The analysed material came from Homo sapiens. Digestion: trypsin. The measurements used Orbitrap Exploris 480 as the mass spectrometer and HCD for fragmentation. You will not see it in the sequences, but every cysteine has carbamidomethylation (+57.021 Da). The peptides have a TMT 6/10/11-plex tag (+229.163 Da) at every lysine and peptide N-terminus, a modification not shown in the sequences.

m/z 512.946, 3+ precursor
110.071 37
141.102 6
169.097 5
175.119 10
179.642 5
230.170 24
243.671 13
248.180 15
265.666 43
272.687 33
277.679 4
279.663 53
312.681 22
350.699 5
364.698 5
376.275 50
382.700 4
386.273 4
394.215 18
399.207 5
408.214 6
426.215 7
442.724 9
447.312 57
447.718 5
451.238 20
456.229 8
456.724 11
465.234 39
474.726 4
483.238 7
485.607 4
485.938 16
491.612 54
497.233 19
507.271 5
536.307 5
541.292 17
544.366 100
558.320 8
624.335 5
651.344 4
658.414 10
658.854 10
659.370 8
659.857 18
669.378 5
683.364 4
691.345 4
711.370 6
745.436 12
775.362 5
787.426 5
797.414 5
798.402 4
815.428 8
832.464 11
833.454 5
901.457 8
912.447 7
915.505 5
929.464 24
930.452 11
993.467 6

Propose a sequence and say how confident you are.
RGDM(+15.99)SSNPAK - firm

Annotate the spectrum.
int(PA-28)	141.102
int(PA)	169.097
tag ion	230.170
y3^2	272.687
b3^2	279.663
y1	376.275
b1	386.273
y2	447.312
parent-64^3	491.612
b7^2	497.233
parent-17^3	507.271
b3-17	541.292
y3	544.366
b3	558.320
y4	658.414
y5	745.436
b5-17	775.362
y6	832.464
y7-64	915.505
b7-64	929.464
b7	993.467

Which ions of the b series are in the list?
b1, b3 and b7.

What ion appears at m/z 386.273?
The ion at m/z 386.273 is b1, corresponding to the first residue (R), charge 1+.

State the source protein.
Tenascin (TNC, P24821), residues 877 to 886.

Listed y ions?
y1, y2, y3, y4, y5 and y6.